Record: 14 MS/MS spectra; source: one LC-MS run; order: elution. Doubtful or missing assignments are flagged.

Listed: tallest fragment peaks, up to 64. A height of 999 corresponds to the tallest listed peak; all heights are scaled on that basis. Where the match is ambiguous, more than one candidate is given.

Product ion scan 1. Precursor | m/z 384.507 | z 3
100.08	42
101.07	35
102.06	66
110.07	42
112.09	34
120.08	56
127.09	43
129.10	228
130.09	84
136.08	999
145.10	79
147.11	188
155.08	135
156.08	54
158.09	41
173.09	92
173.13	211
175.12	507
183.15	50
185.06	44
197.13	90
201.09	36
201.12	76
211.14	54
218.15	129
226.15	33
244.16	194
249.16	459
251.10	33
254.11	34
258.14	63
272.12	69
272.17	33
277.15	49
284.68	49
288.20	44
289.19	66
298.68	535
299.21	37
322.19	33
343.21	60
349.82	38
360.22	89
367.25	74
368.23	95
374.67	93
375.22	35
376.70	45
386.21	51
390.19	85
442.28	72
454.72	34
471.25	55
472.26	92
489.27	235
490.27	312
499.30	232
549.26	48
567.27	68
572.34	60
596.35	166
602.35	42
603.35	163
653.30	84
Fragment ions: y1 = 175.12, y2 = 322.19, y6^2 = 390.19, y7^2 = 454.72, y1-17 = 158.09, imm. E = 102.06, imm. R-17 = 112.09, imm. F = 120.08
Peptide call: NEEGRDEFR, probability 60%

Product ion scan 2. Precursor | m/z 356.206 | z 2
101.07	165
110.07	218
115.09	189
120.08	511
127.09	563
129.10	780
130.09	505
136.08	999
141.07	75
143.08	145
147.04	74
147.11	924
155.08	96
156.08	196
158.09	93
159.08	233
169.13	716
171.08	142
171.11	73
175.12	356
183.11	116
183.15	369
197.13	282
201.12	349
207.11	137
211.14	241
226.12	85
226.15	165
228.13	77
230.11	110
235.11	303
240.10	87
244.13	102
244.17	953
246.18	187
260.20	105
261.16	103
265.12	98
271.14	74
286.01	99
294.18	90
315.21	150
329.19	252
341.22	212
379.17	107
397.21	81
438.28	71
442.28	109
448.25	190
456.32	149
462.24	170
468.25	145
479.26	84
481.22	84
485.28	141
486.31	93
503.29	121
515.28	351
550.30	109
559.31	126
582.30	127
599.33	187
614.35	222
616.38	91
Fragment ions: y1 = 147.11, y2 = 244.17, y5 = 515.28, y6 = 614.35, b2 = 197.13, b4 = 397.21, b5 = 468.25, y1-18 = 129.10, y1-17 = 130.09, y2-18 = 226.15, a2 = 169.13
Peptide call: PVAEAPK, probability 95%

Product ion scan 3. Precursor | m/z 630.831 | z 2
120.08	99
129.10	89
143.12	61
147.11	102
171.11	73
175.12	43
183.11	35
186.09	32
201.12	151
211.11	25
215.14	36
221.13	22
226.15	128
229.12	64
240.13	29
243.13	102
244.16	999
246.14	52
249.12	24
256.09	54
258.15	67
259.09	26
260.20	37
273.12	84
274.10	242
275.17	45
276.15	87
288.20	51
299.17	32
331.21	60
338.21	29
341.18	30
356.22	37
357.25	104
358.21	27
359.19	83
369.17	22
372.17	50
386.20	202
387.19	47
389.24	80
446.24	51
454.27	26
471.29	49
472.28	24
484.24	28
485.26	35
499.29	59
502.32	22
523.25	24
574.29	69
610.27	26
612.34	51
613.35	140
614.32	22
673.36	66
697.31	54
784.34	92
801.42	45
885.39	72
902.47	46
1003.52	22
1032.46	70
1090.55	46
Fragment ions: y1 = 175.12, y3 = 331.21, y4 = 446.24, y5 = 574.29, y6 = 673.36, y7 = 801.42, y8 = 902.47, y9 = 1003.52, y10 = 1090.55, b2 = 171.11, b3 = 258.15, b4 = 359.19, b3-18 = 240.13, b4-18 = 341.18, a2 = 143.12
Peptide call: VASTTQVQDGVR, probability 99%

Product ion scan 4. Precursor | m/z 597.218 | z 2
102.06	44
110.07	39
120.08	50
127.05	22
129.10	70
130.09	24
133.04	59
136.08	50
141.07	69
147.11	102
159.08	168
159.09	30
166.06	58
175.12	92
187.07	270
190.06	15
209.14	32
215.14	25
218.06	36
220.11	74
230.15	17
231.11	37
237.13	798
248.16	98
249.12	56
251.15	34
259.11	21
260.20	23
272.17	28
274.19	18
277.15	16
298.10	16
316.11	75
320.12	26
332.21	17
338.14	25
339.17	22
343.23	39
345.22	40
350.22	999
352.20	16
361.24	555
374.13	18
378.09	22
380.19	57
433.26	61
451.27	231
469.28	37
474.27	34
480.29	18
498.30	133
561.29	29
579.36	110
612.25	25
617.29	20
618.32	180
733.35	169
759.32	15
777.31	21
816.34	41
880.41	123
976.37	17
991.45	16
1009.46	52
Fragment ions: y1 = 175.12, y4 = 612.25, y5 = 759.32, y6 = 816.34, y7 = 976.37, b2 = 218.06, b3 = 378.09, a1 = 133.04, a2 = 190.06, imm. F = 120.08, imm. Y = 136.08
Peptide call: C[Carbamidomethyl]GC[Carbamidomethyl]GFNC[Carbamidomethyl]YR, probability 75%

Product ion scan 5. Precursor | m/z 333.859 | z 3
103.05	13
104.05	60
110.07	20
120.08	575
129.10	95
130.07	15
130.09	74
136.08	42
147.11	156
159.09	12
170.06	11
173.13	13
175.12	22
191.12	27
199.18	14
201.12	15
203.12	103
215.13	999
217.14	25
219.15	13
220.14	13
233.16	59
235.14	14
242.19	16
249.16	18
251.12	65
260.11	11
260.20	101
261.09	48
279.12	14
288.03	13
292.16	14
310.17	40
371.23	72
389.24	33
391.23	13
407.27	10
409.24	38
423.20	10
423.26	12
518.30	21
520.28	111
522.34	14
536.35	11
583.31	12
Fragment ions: y1 = 147.11, y2 = 260.20, y3 = 389.24, y4 = 583.31, y4^2 = 292.16, y6^2 = 391.23, y1-18 = 129.10, y1-17 = 130.09, y2-18 = 242.19, y3-18 = 371.23, a2 = 191.12, VH[Carbamidomethyl]E internal = 423.20, imm. H = 110.07, imm. F = 120.08
Peptide call: AFVVH[Carbamidomethyl]ELK, probability 75%

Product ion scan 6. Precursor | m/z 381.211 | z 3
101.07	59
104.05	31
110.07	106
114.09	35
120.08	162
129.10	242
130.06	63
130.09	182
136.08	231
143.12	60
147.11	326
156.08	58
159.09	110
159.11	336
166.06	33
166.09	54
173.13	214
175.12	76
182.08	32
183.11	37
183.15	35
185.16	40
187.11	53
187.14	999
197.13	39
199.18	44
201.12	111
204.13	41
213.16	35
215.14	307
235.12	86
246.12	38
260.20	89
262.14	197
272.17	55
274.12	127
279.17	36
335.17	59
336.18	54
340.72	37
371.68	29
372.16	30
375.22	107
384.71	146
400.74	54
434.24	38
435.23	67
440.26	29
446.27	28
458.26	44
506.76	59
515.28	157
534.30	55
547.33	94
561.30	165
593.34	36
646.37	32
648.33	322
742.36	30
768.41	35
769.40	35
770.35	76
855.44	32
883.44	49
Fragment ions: y1 = 175.12, y3 = 435.23, y4 = 534.30, y5^2 = 336.18, y6 = 768.41, y6^2 = 384.71, y7^2 = 434.24, b2 = 187.11, a2 = 159.11, imm. H = 110.07, imm. Y = 136.08
Peptide call: SVSVPHVPYR selected as M+1, probability 95%

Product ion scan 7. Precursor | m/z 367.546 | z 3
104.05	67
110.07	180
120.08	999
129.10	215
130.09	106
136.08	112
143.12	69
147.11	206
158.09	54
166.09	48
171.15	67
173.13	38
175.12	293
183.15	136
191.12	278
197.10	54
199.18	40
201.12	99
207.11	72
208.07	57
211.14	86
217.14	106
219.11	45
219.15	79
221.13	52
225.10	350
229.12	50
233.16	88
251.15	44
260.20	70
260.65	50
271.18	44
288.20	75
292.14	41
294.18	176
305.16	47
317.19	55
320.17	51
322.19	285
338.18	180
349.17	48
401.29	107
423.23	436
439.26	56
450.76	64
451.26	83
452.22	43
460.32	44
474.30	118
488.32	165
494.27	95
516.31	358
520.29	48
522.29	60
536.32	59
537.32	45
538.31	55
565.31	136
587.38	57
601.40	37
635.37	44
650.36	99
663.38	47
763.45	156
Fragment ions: y1 = 175.12, y2 = 322.19, y3 = 423.23, y4 = 536.32, y5 = 650.36, y6 = 763.45, y7^2 = 450.76, y8^2 = 494.27, b2 = 201.12, b3 = 338.18, b4 = 451.26, b5 = 565.31, y1-17 = 158.09, y2-17 = 305.16, b3-18 = 320.17, a2 = 173.13, a5 = 537.32, SH-28 internal = 197.10, SH internal = 225.10, HL internal = 251.15, imm. H = 110.07, imm. F = 120.08
Peptide call: LSHLNITFR, probability 99%

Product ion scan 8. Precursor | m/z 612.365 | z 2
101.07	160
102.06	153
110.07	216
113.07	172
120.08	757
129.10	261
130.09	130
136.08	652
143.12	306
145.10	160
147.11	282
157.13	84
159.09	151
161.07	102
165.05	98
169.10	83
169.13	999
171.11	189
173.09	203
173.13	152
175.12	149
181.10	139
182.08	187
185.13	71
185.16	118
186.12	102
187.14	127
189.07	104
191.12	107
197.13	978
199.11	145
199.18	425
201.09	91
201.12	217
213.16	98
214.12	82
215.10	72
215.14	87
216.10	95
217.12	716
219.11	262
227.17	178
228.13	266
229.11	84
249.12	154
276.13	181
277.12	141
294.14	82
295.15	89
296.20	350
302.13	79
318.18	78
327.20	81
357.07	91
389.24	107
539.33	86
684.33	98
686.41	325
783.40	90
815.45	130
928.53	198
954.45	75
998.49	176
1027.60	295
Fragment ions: y1 = 147.11, y3 = 389.24, y6 = 686.41, y7 = 815.45, y8 = 928.53, y9 = 1027.60, b2 = 197.13, b3 = 296.20, y1-18 = 129.10, y1-17 = 130.09, a2 = 169.13, imm. E = 102.06
Peptide call: PVVLEPTVLEK, probability 99%

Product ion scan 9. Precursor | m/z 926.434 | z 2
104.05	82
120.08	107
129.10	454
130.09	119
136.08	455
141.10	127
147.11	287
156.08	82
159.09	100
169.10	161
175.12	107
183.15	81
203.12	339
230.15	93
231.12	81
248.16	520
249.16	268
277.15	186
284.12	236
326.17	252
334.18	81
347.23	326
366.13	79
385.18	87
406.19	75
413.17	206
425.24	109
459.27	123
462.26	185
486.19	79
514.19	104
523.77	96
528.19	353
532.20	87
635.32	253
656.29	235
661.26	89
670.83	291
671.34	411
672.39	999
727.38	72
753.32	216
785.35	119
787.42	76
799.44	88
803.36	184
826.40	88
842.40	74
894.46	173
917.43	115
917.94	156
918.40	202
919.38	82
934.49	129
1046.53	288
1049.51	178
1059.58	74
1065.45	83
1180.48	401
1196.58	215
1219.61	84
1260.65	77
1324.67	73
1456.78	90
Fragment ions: y1 = 147.11, y2 = 248.16, y3 = 347.23, y4 = 462.26, y6 = 672.39, y7 = 787.42, y8 = 934.49, y9 = 1049.51, y10 = 1196.58, y11 = 1324.67, y14^2 = 842.40, b2 = 169.10, b3 = 284.12, b4 = 413.17, b5 = 528.19, b6 = 656.29, b7 = 803.36, b9 = 1065.45, b10 = 1180.48, b13^2 = 753.32, y1-18 = 129.10, y1-17 = 130.09, y2-18 = 230.15, b7-18 = 785.35, a2 = 141.10, precursor-18^2 = 917.43, DPL internal = 326.17, PLDV internal = 425.24, imm. F = 120.08, precursor-18^2 M+1 = 917.94
Peptide call: PADEDKFDFDPLDVTK, probability 99%

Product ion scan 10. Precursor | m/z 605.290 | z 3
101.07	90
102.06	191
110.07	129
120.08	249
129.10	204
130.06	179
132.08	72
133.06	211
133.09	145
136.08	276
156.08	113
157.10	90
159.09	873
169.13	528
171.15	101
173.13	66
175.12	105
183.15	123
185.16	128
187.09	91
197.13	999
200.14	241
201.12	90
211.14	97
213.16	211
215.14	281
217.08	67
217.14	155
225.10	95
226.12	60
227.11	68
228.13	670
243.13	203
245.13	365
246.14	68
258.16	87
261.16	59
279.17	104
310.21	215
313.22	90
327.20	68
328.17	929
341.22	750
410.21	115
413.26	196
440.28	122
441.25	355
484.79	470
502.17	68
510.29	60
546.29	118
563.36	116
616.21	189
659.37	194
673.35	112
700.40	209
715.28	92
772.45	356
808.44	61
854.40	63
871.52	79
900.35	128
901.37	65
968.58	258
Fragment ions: y1 = 156.08, y2 = 227.11, y4 = 502.17, y5 = 616.21, y6 = 715.28, b3 = 226.12, a2 = 101.07, imm. E = 102.06, imm. H = 110.07, imm. Y = 136.08
Peptide call: GAPIVAEYLGGAVNC[Carbamidomethyl]DAH, probability 90%

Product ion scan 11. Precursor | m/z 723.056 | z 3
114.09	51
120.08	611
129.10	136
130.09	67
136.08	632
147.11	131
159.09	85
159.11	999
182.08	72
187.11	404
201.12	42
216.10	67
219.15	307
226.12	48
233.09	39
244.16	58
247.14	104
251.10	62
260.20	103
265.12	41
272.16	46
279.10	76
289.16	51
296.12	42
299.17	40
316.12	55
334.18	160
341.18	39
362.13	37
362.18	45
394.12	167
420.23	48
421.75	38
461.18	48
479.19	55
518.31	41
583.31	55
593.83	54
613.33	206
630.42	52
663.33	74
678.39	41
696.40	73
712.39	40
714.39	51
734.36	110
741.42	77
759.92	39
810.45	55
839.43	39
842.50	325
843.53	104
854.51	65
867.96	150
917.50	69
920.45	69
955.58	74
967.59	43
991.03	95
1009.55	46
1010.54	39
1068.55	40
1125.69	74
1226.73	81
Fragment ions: y1 = 147.11, y2 = 260.20, y5 = 630.42, y7 = 842.50, y7^2 = 421.75, y8 = 955.58, y10 = 1125.69, y11 = 1226.73, y12^2 = 678.39, y13^2 = 759.92, y14^2 = 810.45, y15^2 = 867.96, y16^2 = 917.50, y17^2 = 991.03, b2 = 187.11, b3 = 334.18, y1-18 = 129.10, y1-17 = 130.09, a2 = 159.11, VF-28 internal = 219.15, VF internal = 247.14, TY internal = 265.12, TGL internal = 272.16, PDK internal = 341.18, PDKEI internal = 583.31, PDKEIL internal = 696.40, imm. F = 120.08, imm. Y = 136.08
Peptide call: SVFVDTYETGLIPDKEILK, probability 99%

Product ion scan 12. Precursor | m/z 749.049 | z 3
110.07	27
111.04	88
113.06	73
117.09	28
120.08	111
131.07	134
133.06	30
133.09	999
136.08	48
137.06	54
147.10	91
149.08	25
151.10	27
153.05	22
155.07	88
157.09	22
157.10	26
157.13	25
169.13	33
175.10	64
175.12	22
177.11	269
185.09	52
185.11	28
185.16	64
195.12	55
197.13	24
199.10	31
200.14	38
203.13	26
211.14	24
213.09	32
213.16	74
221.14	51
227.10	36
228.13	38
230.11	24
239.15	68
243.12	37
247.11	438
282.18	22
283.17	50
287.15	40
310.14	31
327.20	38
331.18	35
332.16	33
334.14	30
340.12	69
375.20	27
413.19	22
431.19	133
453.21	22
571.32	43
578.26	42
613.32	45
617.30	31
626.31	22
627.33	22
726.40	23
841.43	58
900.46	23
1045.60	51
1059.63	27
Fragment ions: y2 = 247.11, y3 = 334.14, y4 = 431.19, y5 = 578.26, b2 = 213.16, b6 = 613.32, b7 = 726.40, b8 = 841.43, y4-18 = 413.19, a2 = 185.16, FPS internal = 332.16, PETTVV internal = 627.33, imm. F = 120.08
Peptide call: VLEDGVLDPETTVVSIFPSPM, probability 90%

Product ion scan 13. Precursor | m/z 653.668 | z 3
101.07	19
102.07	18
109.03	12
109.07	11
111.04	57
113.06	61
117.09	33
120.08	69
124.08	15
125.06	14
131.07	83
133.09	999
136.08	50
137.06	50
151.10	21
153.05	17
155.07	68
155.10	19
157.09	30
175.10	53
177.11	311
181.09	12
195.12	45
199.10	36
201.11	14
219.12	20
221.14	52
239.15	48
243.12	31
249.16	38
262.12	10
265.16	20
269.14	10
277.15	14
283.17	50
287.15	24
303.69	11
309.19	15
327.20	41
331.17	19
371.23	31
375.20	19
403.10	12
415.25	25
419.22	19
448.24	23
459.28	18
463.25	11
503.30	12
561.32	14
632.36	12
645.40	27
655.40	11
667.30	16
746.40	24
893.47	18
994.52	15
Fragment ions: y4 = 448.24, y5 = 561.32, y6 = 632.36, y7 = 746.40, y8 = 893.47, y9 = 994.52, b2 = 277.15, b5 = 667.30, a2 = 249.16, imm. Q = 101.07, imm. F = 120.08, imm. Y = 136.08
Peptide call: YLENFVQATFNALTAEK, probability 90%

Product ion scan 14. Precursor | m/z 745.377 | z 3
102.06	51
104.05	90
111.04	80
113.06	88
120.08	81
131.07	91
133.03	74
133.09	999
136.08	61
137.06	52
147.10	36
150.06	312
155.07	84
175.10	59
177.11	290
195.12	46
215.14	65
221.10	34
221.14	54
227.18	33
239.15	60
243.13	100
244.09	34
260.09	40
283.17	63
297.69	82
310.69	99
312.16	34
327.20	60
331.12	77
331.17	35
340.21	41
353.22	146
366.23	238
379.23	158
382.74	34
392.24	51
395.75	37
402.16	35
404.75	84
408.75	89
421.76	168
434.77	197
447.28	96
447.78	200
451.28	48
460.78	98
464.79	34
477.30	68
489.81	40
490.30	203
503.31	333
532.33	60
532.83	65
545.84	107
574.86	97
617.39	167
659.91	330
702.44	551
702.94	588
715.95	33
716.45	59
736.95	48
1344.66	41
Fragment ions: y1 = 150.06, y2 = 221.10, b2 = 243.13, b12 = 1344.66, b3-18 = 312.16, a2 = 215.14, imm. E = 102.06, imm. M = 104.05
Peptide call: IESIDSLTNLEEIILASDGAM, probability 60%

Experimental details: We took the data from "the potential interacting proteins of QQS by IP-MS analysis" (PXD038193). The origin of the sample is Arabidopsis thaliana. Sample conditions: material: anthers; time: flower stage 12-15; genotype: QQS overexpression (35S:QQS-Flag); extract: anti-FLAG immunoprecipitation. The peptides come from proteins digested with trypsin. The measurements used LTQ as the mass spectrometer and HCD for fragmentation.